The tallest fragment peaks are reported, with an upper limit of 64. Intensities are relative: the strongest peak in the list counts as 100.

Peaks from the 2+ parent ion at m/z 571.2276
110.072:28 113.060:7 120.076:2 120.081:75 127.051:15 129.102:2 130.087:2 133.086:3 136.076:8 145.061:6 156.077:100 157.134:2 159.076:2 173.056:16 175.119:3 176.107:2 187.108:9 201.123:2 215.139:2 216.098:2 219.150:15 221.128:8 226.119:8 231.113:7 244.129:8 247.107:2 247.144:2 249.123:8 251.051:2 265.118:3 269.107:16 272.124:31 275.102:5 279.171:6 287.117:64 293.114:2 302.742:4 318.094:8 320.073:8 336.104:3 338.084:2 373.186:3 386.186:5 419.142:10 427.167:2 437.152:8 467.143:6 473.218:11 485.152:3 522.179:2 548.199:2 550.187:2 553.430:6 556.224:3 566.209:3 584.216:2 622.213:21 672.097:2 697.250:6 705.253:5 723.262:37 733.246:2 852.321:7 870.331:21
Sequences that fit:
  GDVFTC(mmts)SVMH (prob. 99%)
Modified residues: methylthio (MMTS) blocking on C6
Monoisotopic mass: 1140.4402 Da
Precursor error: +0.4 ppm
Cleavages seen: 8 of 9
Measured neutral mass: 1140.441 Da
Annotation: imm. H at 110.072; imm. F at 120.081; a2 at 145.061; y1 at 156.077; b2 at 173.056; internal SV at 187.108; internal VF-CO at 219.150; internal FT-CO at 221.128; internal FT-H2O at 231.113; a3 at 244.129; internal VF at 247.144; internal FT at 249.123; internal TC(mmts) at 251.051; y2-H2O at 269.107; b3 at 272.124; y2 at 287.117; internal C(mmts)SV-H2O at 318.094; internal TC(mmts)S-H2O at 320.073; internal C(mmts)SV at 336.104; internal TC(mmts)S at 338.084; y3 at 386.186; internal TC(mmts)SV at 437.152; internal C(mmts)SVM at 467.143; y4 at 473.218; internal FTC(mmts)S at 485.152; y5 at 622.213; y6-H2O at 705.253; y6 at 723.262; y7-H2O at 852.321; y7 at 870.331

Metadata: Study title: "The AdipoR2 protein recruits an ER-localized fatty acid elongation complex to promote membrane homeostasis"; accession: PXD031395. Species listed for the study: Caenorhabditis elegans and Homo sapiens. Recorded for this sample: strain: HEK293; material: cells; genotype: HA::AdipoR2 stable expression; extract: anti-HA immunoprecipitate; method: Q Exactive HF, HCD. The protein sample was treated with trypsin for digestion. Fragmentation type: HCD.